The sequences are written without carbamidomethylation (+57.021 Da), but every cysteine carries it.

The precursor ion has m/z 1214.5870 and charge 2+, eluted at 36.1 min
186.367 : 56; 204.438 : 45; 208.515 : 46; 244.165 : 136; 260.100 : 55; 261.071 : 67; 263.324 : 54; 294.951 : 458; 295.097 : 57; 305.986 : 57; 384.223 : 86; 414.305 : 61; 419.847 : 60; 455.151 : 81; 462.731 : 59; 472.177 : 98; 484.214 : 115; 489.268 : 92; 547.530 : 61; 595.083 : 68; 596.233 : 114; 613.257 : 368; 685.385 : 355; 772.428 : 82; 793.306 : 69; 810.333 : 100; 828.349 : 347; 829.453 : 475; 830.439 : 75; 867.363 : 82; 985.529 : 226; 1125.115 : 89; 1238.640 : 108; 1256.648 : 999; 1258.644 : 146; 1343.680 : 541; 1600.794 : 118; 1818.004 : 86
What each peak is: 244.165 y2+, 384.223 y4-H2O+, 472.177 internal NNNE, 484.214 b4+, 489.268 y5+, 596.233 b5-NH3+, 613.257 b5+, 685.385 y7+, 772.428 y8+, 810.333 b7-H2O+, 828.349 b7+, 829.453 y9+, 867.363 b8-H2O+, 985.529 y11+, 1238.640 y14-H2O+, 1256.648 y14+, 1343.680 y15+, 1600.794 y18+
Likeliest peptide: (ac)-VNNNENTGSLSPSSGVGSPVSGTPK [90%]
Elemental formula: C99H162N30O41 | Matched intensity: 72% | Protein match: Dual specificity protein phosphatase 10 (DUSP10, Q9Y6W6) | Residues: 118-142 | Precursor neutral mass: 2427.159 Da

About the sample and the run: Sample from Homo sapiens. These are HCD spectra.